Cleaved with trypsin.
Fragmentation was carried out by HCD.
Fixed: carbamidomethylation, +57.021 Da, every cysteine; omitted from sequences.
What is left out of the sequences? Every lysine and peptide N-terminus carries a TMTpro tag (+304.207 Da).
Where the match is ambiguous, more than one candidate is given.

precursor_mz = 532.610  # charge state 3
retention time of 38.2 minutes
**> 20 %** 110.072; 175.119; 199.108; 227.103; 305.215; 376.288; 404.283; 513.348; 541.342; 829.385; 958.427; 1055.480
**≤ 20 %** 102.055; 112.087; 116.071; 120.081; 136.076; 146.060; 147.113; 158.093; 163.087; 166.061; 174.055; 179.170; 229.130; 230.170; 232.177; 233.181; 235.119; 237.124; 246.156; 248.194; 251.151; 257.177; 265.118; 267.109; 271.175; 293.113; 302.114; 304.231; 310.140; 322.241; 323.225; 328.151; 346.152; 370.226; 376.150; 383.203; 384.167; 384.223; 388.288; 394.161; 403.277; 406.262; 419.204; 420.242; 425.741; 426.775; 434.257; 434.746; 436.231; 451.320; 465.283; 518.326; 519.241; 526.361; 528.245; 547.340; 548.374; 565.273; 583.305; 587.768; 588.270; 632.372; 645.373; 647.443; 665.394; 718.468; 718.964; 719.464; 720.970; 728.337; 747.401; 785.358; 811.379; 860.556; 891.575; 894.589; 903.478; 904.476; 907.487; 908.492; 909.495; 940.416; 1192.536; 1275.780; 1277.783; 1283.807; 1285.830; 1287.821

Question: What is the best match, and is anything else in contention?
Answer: VHPETYEW(+3.99)AR - 0.90

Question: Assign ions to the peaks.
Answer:
E immonium 102.055
H immonium 110.072
R-NH3 immonium 112.087
Y immonium 136.076
y1-NH3 158.093
y1 175.119
int PE-CO 199.108
int PE 227.103
y2-NH3 229.130
int HP 235.119
int TY-CO 237.124
y2 246.156
int TY 265.118
b2 2+ 271.175
int YE 293.113
tag ion 305.215
int PET-H2O 310.140
int PET 328.151
int ETY-H2O 376.150
a1 376.288
b4 2+ 384.223
int ETY 394.161
b1 404.283
y3-NH3 419.204
b5-H2O 2+ 425.741
b5 2+ 434.746
y3 436.231
a2 513.348
y8-H2O 2+ 519.241
y8 2+ 528.245
b2 541.342
y4 565.273
y9-H2O 2+ 587.768
y9-H2O 2+ M+1 588.270
y5 728.337
y6-H2O 811.379
y6 829.385
y7-H2O 940.416
y7 958.427
y8 1055.480
y9 1192.536

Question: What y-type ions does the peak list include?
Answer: y1, y2, y3, y4, y5, y6, y7, y8 and y9.

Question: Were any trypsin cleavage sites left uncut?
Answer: Count: 0.

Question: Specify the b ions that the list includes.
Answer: b1, b2, b4 and b5.